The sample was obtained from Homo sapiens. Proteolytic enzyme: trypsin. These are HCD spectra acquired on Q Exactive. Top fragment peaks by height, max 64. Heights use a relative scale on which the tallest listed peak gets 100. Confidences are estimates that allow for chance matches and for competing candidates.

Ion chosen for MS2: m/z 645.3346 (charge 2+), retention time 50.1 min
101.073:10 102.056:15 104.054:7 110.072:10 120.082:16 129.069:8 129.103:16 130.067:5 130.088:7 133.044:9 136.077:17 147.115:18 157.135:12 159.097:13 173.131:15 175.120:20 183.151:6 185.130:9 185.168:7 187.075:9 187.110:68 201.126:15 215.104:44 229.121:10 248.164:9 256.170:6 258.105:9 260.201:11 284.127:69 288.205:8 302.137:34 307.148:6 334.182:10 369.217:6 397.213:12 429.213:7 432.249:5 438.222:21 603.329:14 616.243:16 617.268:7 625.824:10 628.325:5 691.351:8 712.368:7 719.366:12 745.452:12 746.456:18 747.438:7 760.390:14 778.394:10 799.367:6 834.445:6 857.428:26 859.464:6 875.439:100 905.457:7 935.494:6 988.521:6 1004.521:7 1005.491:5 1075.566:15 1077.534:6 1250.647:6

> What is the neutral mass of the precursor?
The m/z less the proton mass (1.00728), all multiplied by 2, is 1288.655 Da.

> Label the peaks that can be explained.
y1 at 147.115 | y2 at 260.201 | y4 at 432.249 | y6 at 691.351 | y8 at 875.439 | y8²⁺ at 438.222 | y9 at 988.521 | y10 at 1075.566 | b2 at 215.104 | b3 at 302.137 | y1-H2O at 129.103 | y1-NH3 at 130.088 | y8-H2O at 857.428 | y8-H2O²⁺ at 429.213 | b3-H2O at 284.127 | b4-H2O at 397.213 | a2 at 187.110 | internal-SL-CO at 173.131 | internal-SL at 201.126 | internal-DL at 229.121 | internal-PSMQGD at 616.243 | imm. Q at 101.073 | imm. M at 104.054

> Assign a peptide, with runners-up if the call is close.
DVSLPSMQGDLK 0.99

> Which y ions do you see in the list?
y1, y2, y4, y6, y8, y9 and y10.

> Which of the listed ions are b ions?
b2 and b3.

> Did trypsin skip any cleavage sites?
The peptide contains none.